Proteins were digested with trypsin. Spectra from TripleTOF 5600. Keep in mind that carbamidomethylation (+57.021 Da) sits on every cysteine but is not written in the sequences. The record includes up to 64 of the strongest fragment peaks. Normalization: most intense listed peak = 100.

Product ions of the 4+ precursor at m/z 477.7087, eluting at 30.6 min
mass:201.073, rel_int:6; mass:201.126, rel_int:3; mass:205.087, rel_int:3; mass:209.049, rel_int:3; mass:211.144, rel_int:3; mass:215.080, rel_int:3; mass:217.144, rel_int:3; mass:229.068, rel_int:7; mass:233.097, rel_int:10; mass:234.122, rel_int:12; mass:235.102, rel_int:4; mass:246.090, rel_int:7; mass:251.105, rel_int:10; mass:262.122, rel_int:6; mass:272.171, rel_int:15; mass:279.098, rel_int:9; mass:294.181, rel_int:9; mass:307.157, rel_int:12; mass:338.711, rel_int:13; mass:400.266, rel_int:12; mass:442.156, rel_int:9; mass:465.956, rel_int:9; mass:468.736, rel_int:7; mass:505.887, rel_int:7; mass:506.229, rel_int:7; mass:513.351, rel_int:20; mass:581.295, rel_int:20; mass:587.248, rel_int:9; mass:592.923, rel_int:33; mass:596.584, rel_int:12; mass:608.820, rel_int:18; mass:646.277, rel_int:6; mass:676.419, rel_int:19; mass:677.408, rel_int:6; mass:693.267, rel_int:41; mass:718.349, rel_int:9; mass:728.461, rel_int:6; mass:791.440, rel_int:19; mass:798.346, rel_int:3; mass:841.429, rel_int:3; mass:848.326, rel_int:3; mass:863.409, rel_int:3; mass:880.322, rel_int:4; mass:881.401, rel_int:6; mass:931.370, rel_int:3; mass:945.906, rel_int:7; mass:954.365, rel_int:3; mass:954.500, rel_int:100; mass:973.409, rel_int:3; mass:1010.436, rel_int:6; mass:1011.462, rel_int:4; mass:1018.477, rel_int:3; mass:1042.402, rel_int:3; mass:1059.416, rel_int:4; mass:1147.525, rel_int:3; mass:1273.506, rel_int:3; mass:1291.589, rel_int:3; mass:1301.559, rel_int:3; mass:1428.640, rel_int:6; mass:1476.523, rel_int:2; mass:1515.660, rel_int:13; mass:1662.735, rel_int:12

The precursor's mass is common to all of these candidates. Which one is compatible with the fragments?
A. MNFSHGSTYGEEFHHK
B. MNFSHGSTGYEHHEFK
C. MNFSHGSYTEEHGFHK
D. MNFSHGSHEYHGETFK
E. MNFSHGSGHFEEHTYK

MNFSHGSHEYHGETFK (D). b and y ions matched: 9 for A, 10 for B, 9 for C, 13 for D and 9 for E.

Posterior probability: 99%
Fragment matches: 294.181 y2; 581.295 y5; 718.349 y6; 881.401 y7; 1147.525 y9; 1291.589 y11; 646.277 y11++; 1428.640 y12; 1515.660 y13; 505.887 y13+++; 1662.735 y14; 592.923 y15+++; 246.090 b2; 863.409 y7-H2O; 229.068 b2-NH3